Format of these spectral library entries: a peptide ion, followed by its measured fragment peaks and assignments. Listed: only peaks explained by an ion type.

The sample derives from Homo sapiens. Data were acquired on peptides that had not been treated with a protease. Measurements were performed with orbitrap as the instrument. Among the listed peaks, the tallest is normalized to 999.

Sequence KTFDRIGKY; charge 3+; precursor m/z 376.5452
84.082 999 [Imm-K-NH3]
86.097 49 [Imm-L/I]
101.108 13 [a1]
120.081 97 [Imm-F]
136.076 344 [Imm-Y]
182.082 125 [y1]
310.176 16 [y2]
367.200 15 [y3]
455.308 36 [internal RIGK]
520.252 43 [internal TFDR]
636.388 24 [y5]
734.386 16 [y6-NH3]
751.411 128 [y6]
801.421 12 [b7-NH3]
818.454 108 [b7]
898.483 68 [y7]
981.508 23 [y8-H2O]
999.528 50 [y8]
1127.622 102 [precursor]
How sure: confident, 99%